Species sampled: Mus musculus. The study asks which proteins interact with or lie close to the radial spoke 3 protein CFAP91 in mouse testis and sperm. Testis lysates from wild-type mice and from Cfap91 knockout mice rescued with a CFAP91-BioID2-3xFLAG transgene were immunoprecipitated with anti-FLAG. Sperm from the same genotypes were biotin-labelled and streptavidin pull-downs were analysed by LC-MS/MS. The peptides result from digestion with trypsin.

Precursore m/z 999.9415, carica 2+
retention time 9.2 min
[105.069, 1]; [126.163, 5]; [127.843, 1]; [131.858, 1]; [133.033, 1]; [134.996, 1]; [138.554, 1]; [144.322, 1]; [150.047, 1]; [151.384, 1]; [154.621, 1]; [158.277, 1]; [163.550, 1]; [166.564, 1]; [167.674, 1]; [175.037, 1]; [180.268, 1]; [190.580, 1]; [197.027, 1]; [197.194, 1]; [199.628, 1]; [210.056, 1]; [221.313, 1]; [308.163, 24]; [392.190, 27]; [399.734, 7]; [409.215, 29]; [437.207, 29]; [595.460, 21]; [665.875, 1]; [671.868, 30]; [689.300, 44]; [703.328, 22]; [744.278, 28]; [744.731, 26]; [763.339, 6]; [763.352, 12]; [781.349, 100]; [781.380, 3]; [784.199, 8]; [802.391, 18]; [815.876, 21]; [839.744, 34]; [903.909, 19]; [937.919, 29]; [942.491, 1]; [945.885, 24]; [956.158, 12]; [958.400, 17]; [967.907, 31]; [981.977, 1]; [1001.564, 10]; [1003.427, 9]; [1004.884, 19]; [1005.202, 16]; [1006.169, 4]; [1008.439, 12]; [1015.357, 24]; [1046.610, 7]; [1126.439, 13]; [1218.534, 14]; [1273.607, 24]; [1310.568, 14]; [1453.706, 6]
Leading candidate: (cam)-HLEASADC(cam)GQALSYYEK (0.35)
Explained peaks:
- 689.300: y5
- 802.391: y6
- 1218.534: y10
- 308.163: b2
- 437.207: b3
- 781.349: b7
- 1126.439: b10
- 1310.568: b12
- 763.339: b7-H2O
- 409.215: a3